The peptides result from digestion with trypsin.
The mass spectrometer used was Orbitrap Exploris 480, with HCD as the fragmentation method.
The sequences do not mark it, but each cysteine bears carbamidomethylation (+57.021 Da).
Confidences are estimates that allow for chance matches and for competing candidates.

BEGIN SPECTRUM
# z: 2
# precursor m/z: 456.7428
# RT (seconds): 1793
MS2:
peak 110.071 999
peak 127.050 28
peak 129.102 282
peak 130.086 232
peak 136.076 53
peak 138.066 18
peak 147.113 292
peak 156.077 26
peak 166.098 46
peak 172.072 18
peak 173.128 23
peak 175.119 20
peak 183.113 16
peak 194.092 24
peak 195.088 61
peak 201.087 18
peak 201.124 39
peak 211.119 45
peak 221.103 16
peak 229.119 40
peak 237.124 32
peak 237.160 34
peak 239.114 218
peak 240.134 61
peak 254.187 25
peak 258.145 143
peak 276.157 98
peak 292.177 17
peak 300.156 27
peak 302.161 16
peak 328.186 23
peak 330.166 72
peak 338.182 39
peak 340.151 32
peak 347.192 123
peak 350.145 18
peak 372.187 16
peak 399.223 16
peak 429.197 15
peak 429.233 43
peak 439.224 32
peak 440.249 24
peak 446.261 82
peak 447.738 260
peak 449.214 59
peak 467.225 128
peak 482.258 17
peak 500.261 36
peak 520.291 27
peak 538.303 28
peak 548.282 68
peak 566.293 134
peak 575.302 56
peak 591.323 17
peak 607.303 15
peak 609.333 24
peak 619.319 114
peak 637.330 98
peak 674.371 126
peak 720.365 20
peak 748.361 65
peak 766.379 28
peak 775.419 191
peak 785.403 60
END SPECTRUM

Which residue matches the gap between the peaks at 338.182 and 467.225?
It works out to 129.043, which fits glutamate (E) (residue mass 129.043).

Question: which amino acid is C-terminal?
K, that is, lysine.

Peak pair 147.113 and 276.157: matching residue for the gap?
The residue mass of glutamate (E) is 129.043, which matches the gap of 129.044.

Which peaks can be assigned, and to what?
110.071 (imm H) | 147.113 (y1) | 129.102 (y1-H2O) | 447.738 (precursor-H2O²⁺) | 130.086 (y1-NH3) | 239.114 (b2) | 775.419 (y7) | 258.145 (y2-H2O) | 566.293 (b5) | 467.225 (b4) | 674.371 (y6) | 347.192 (y3) | 619.319 (b6-H2O) | 637.330 (b6) | 276.157 (y2) | 446.261 (y4) | 330.166 (y3-NH3) | 548.282 (b5-H2O) | 748.361 (b7-H2O) | 449.214 (b4-H2O) | 575.302 (y5) | 211.119 (a2) | 429.233 (y4-NH3) | 229.119 (VE internal) | 338.182 (b3) | 201.124 (TV internal) | 766.379 (b7) | 300.156 (EVA internal) | 609.333 (a6) | 328.186 (VEV internal) | 173.128 (TV-CO internal) | 201.087 (AE internal) | 183.113 (TV-H2O internal) | 399.223 (VEVA internal) | 221.103 (b2-H2O) | 429.197 (EVAE internal)

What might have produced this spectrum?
{"HTVEVAEK": "near certain"}

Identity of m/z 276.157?
At m/z 276.157 the ion is y2, which denotes the last 2 residues (EK), charge 1+.

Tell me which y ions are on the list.
y1, y2, y3, y4, y5, y6 and y7.